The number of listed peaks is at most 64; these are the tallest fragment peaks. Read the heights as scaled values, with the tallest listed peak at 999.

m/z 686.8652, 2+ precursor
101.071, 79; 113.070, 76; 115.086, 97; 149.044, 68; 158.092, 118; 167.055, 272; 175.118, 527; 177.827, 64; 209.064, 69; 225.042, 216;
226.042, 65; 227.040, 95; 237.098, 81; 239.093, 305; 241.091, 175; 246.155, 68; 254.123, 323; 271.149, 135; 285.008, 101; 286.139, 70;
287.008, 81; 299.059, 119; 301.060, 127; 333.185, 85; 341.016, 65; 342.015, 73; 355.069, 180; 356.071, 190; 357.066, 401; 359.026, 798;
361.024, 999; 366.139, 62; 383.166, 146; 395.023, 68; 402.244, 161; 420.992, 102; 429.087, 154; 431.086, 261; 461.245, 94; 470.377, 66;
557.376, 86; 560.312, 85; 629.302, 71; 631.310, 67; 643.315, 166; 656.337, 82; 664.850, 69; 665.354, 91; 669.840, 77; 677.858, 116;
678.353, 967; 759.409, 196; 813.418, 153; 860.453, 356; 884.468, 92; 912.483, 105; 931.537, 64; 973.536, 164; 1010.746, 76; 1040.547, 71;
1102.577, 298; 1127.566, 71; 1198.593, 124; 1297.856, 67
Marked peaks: 175.118 is y1, 246.155 is y2, 333.185 is y3, 461.245 is y4, 560.312 is y5, 759.409 is y7, 860.453 is y8, 973.536 is y9, 1102.577 is y10, 271.149 is b2, 813.418 is b7, 912.483 is b8, 1040.547 is b9, 1127.566 is b10, 1198.593 is b11, 158.092 is y1-NH3, 254.123 is b2-NH3, 383.166 is b3-NH3, 677.858 is prec-H2O²⁺, 678.353 is prec-NH3²⁺, 101.071 is Imm-Q
Shortlist: {"NRELTAQVQSAR": 0.99}
Mods: none; Share of listed intensity explained: 39%; Bond coverage: 9 of 11; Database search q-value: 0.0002; Taxon: Nitrospira moscoviensis; Observed mass: 1371.716 Da

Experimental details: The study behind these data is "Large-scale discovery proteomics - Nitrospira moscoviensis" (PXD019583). The sample was obtained from Nitrospira moscoviensis. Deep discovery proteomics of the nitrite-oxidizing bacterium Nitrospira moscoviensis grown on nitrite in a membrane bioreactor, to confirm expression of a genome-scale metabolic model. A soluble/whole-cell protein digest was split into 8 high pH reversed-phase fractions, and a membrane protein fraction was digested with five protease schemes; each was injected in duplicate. The sample: run type: fraction series; strain: M-1; genome: NZ_CP011801.1; material: cells; medium: NOB mineral salts medium with nitrite; setting: membrane bioreactor, steady state; extract: soluble protein fraction, high pH reversed-phase fractionated; fraction: high pH fraction 2. Digestion enzyme: trypsin. Data acquired on Q Exactive.